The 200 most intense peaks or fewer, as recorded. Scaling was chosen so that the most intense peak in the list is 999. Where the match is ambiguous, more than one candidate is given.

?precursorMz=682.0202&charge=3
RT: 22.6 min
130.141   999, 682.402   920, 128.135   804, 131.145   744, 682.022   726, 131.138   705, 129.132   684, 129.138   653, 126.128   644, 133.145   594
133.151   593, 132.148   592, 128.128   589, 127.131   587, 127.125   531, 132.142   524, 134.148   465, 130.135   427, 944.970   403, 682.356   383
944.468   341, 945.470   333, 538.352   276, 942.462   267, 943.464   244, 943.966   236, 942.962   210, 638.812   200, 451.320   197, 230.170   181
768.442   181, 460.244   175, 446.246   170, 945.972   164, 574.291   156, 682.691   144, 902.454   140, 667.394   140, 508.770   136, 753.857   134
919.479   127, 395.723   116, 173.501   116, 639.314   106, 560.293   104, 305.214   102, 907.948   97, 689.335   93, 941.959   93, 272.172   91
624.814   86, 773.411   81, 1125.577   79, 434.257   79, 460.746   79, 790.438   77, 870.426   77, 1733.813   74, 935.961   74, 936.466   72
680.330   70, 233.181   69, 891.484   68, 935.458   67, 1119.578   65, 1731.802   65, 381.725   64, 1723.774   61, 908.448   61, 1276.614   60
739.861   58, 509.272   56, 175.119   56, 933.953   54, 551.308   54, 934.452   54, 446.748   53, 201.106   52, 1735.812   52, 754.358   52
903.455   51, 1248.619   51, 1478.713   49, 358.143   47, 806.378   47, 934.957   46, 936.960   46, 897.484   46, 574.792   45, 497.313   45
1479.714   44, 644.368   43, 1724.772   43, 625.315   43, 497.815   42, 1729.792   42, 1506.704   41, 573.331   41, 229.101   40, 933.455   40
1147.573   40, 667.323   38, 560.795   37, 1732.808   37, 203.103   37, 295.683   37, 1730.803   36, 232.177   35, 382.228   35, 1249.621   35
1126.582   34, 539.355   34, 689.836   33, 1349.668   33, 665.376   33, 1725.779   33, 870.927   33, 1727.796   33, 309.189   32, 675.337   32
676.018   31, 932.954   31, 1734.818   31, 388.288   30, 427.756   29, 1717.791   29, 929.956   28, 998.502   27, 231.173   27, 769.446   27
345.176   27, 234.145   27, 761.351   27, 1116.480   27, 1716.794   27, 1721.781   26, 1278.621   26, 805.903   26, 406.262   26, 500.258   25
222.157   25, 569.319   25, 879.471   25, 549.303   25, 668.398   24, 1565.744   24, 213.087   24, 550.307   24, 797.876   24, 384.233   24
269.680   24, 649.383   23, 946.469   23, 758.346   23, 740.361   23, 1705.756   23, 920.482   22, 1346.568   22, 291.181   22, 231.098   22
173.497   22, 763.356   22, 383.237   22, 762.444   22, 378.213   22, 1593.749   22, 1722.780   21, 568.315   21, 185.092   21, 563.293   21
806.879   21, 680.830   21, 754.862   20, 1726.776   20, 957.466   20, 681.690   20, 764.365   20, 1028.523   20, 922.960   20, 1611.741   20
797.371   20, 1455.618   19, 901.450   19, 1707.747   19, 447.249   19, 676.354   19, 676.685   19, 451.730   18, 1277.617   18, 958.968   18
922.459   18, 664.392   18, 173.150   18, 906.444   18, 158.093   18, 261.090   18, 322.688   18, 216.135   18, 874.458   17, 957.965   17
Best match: [+304.2071]-ERAEEPMETESK[+304.2071]
Posterior probability: 99%
Modified residues: a TMTpro tag on the N-terminus and a TMTpro tag on K12
Molecular formula: C73[13C]14H144N18[15N]4O31S
Monoisotopic mass: 2043.0440 Da
Intensity explained: 69%
Cleavages seen: 10 of 11
Species: Rattus norvegicus
Observed mass: 2043.039 Da
Stretches of unproven order: A3-E4
Peak annotations: y1 451.320; y2 538.352; y2++ 269.680; y3 667.394; y4 768.442; y5 897.484; y6 1028.523; y7 1125.577; y7++ 563.293; y11++ 805.903; b1 434.257; b2++ 295.683; b4 790.438; b4++ 395.723; b5 919.479; b5++ 460.244; b6++ 508.770; b7 1147.573; b7++ 574.291; b8 1276.614; b8++ 638.812; b9++ 689.335; b10 1506.704; b10++ 753.857; b11 1593.749; b11++ 797.371; y3-H2O 649.383; y5-H2O 879.471; b2-NH3 573.331; b3-NH3 644.368; b3-NH3++ 322.688; b4-NH3 773.411; b5-NH3 902.454; b5-NH3++ 451.730; b6-NH3++ 500.258; b9-H2O++ 680.330; a1 406.262; a4 762.444; a5 891.484; a7 1119.578; a8 1248.619; a10 1478.713; a11 1565.744; parent-H2O+++ 676.018; parent+++ 682.022; internal-PM-CO 201.106; internal-ET-CO 203.103; internal-ET-H2O 213.087; internal-PM 229.101; internal-ET 231.098; internal-ME 261.090; internal-EPM 358.143; tag ion 305.214; reporter ion 126.128; reporter ion 127.125; reporter ion 127.131; reporter ion 128.128; reporter ion 128.135; reporter ion 129.132; reporter ion 129.138; reporter ion 130.135; reporter ion 130.141; reporter ion 131.138; reporter ion 131.145; reporter ion 132.142; reporter ion 132.148; reporter ion 133.145; reporter ion 133.151; reporter ion 134.148; b5++ M+1 460.746; b6++ M+1 509.272; y2 M+1 539.355; b7++ M+1 574.792; b8++ M+1 639.314; y3 M+1 668.398; parent-H2O+++ M+1 676.354; parent-H2O+++ M+2 676.685; b9-H2O++ M+1 680.830; parent+++ M+1 682.356; parent+++ M+2 682.691; b9++ M+1 689.836; b10++ M+1 754.358; b10++ M+2 754.862; y4 M+1 769.446; b11++ M+1 797.876; b5-NH3 M+1 903.455; b5 M+1 920.482; y7 M+1 1126.582; a8 M+1 1249.621; b8 M+1 1277.617; b8 M+2 1278.621; a10 M+1 1479.714

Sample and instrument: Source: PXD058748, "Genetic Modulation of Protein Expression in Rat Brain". The analysed material came from Rattus norvegicus. The sample: material: whole brain. Protein cleavage by trypsin. Precursors were fragmented using HCD; instrument: Orbitrap Fusion.